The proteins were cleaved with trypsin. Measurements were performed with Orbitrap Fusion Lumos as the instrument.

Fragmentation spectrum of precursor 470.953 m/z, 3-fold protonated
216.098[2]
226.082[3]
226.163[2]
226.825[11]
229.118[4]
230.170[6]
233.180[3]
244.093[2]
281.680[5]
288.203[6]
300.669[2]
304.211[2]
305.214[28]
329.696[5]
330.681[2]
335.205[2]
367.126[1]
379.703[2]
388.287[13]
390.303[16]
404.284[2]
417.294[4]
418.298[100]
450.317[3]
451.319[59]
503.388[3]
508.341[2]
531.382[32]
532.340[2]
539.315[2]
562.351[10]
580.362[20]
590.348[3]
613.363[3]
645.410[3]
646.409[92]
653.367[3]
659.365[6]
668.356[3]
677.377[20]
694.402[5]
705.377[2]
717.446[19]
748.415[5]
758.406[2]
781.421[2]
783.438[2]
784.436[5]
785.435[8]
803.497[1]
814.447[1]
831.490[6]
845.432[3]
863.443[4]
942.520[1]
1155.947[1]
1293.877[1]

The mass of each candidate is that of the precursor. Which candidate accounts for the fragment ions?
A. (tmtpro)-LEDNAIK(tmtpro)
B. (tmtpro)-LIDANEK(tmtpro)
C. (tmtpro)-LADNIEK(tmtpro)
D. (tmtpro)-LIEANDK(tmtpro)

B
b and y ions with a match: 3 for A, 9 for B, 5 for C and 4 for D.

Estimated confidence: almost certain, 98%
Identified fragments: 418.298 (b1) | 646.409 (b3) | 451.319 (y1) | 531.382 (b2) | 305.214 (whole tag) | 677.377 (y3-NH3) | 580.362 (y2) | 717.446 (b4) | 390.303 (a1) | 562.351 (y2-H2O) | 831.490 (b5) | 748.415 (y4-NH3) | 281.680 (y2-H2O²⁺) | 694.402 (y3) | 863.443 (y5-NH3) | 229.118 (internal-ID) | 503.388 (a2) | 226.082 (internal-NE-H2O) | 216.098 (internal-NE-CO) | 226.163 (y1²⁺) | 244.093 (internal-NE) | 803.497 (a5) | 942.520 (b6-H2O)